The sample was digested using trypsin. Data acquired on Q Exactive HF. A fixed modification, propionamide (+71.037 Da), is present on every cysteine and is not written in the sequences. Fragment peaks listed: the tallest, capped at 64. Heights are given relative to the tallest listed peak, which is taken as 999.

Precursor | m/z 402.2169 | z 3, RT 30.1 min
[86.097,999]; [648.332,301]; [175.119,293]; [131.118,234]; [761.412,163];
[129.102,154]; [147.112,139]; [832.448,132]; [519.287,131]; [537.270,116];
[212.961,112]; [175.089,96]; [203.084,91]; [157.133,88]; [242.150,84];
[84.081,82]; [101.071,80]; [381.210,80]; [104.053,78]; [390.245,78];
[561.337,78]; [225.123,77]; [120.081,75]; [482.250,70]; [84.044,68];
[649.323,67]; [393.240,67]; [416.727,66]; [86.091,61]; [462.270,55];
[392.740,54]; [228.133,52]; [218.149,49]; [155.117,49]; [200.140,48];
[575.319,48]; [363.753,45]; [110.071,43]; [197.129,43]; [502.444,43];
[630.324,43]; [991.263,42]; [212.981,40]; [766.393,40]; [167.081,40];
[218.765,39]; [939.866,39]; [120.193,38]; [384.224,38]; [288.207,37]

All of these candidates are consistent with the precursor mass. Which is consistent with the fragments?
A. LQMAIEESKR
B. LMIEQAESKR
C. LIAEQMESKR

A, i.e. LQMAIEESKR.

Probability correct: 99%
Annotation: 84.044: immonium E-H2O, 84.081: immonium K-NH3, 86.097: immonium L/I, 101.071: immonium Q, 104.053: immonium M, 175.089: internal-MA-CO, 175.119: y1, 203.084: internal-MA, 225.123: b2-NH3, 242.150: b2, 381.210: y6 2+, 390.245: y3, 416.727: y7 2+, 482.250: y8 2+, 519.287: y4, 537.270: y9-H2O 2+, 630.324: y5-H2O, 648.332: y5, 761.412: y6, 832.448: y7